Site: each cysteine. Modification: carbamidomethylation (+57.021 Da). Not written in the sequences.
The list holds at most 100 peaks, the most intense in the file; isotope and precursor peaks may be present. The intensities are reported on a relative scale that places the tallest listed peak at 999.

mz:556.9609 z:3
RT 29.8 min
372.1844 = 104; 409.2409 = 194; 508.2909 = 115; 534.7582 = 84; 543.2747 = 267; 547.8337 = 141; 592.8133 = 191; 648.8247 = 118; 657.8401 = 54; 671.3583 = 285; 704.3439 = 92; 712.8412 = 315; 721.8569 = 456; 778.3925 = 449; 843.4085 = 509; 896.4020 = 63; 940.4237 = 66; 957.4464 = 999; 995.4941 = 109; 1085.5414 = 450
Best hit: ILEEVKNGDYVAYR
Probability correct: 99%
Other contenders: none found
PTMs: none
Mass error: +5.4 ppm
Backbone bonds with an ion: 8 of 13
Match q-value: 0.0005
Neutral mass: 1667.861 Da
Residues the ladder does not order: G8-D9, V11-R14
Ion assignments: 508.29 y_4 | 534.76 y_9-NH3²⁺ | 543.27 y_9²⁺ | 592.81 y_10²⁺ | 648.82 y_11-NH3²⁺ | 657.84 b_12-NH3²⁺ | 671.36 y_5 | 712.84 y_12-H2O²⁺ | 721.86 y_12²⁺ | 778.39 y_13²⁺ | 843.41 y_7 | 940.42 y_8-NH3 | 957.45 y_8 | 1085.54 y_9

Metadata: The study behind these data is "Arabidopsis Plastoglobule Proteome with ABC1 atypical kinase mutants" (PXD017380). The sample material stems from Arabidopsis thaliana. The sample: strain: Col-0; time: 2.5 weeks growth; medium: soil, 16 hour photoperiod. Proteins were subjected to digestion with trypsin. Spectrometer: Q Exactive.